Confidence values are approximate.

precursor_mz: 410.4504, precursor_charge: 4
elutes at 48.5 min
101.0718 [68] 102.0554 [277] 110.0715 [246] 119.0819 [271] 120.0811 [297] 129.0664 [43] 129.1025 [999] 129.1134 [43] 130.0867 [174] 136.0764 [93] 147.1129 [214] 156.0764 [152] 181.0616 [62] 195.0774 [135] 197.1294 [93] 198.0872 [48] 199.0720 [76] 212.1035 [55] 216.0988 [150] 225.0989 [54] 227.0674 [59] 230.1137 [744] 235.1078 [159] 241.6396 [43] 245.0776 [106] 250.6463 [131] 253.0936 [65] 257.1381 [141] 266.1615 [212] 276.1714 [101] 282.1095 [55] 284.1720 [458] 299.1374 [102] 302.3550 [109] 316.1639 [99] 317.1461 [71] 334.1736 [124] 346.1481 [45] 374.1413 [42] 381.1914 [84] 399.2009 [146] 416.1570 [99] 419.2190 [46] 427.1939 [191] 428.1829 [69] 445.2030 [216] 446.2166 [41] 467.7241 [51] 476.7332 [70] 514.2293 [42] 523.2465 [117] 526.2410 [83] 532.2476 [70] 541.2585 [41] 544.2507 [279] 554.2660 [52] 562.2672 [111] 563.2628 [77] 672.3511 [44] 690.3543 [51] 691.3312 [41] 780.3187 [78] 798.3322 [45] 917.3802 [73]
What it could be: {"TQSQIEDFKYN[+0.9840]HK": "99%"}
PTMs: deamidation on N11
Mass error: +2.4 ppm
Backbone bonds with an ion: 11 of 12
From protein: External NADH-ubiquinone oxidoreductase 1, mitochondrial (NDE1, P40215)
Taxon: Saccharomyces cerevisiae
Precursor neutral mass: 1637.772 Da
Interpreted peaks:
101.0718 [68][imm Q] 102.0554 [277][imm E] 110.0715 [246][imm H] 119.0819 [271][?] 120.0811 [297][imm F] 129.0664 [43][?] 129.1025 [999][y1-H2O] 129.1134 [43][?] 130.0867 [174][y1-NH3] 136.0764 [93][imm Y] 147.1129 [214][y1] 156.0764 [152][?] 181.0616 [62][?] 195.0774 [135][?] 197.1294 [93][?] 198.0872 [48][internal QS-H2O] 199.0720 [76][?] 212.1035 [55][b2-H2O] 216.0988 [150][internal QS] 225.0989 [54][internal N[+0.9840]H-CO] 227.0674 [59][internal ED-H2O] 230.1137 [744][b2] 235.1078 [159][?] 241.6396 [43][?] 245.0776 [106][internal ED] 250.6463 [131][?] 253.0936 [65][internal N[+0.9840]H] 257.1381 [141][?] 266.1615 [212][y2-H2O] 276.1714 [101][internal FK] 282.1095 [55][?] 284.1720 [458][y2] 299.1374 [102][b3-H2O] 302.3550 [109][?] 316.1639 [99][?] 317.1461 [71][b3] 334.1736 [124][?] 346.1481 [45][?] 374.1413 [42][?] 381.1914 [84][y3-H2O] 399.2009 [146][y3] 416.1570 [99][internal YN[+0.9840]H] 419.2190 [46][y6^2] 427.1939 [191][b4-H2O] 428.1829 [69][b4-NH3] 445.2030 [216][b4] 446.2166 [41][?] 467.7241 [51][y7-H2O^2] 476.7332 [70][y7^2] 514.2293 [42][?] 523.2465 [117][?] 526.2410 [83][?] 532.2476 [70][y8-H2O^2] 541.2585 [41][y8^2] 544.2507 [279][y4-H2O] 554.2660 [52][internal DFKY] 562.2672 [111][y4] 563.2628 [77][?] 672.3511 [44][?] 690.3543 [51][y5] 691.3312 [41][?] 780.3187 [78][?] 798.3322 [45][?] 917.3802 [73][?]

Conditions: Sample source (organism): Saccharomyces cerevisiae. Sample conditions: material: isolated mitochondria; extract: digitonin-solubilised protein complexes, blue native gel slice; fraction: gel slice 113. Digestion: trypsin. Acquired on Orbitrap Exploris 480.